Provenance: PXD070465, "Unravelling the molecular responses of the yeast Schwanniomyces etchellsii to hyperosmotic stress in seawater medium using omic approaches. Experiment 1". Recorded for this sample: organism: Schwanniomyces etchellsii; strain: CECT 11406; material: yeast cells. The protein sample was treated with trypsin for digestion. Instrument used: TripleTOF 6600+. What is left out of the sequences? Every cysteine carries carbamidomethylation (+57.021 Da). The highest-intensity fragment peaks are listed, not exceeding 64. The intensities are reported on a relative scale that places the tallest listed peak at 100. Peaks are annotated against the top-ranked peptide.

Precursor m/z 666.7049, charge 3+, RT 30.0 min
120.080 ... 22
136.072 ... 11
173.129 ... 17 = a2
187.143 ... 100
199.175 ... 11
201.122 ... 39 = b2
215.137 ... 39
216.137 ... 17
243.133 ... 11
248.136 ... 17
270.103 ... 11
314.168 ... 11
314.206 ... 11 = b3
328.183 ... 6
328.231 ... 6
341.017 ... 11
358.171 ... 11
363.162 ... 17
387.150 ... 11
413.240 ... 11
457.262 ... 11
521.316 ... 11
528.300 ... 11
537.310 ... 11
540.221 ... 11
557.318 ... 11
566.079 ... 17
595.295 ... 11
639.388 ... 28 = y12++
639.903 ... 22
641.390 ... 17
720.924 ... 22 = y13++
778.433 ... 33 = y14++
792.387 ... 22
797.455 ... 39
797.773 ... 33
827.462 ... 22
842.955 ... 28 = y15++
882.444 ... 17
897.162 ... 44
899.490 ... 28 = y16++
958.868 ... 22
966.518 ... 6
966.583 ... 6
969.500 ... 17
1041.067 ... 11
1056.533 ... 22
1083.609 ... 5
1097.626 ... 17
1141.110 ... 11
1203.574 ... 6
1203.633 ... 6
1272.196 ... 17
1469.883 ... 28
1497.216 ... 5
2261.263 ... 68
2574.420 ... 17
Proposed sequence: SLIEDYPDLVRPIGLAAR
Est. probability: 90%
Other contenders: none
Modifications: none | Chemical formula: C90H148N24O27 | Monoisotopic mass: 1997.0946 Da | Backbone bonds with an ion: 5 of 17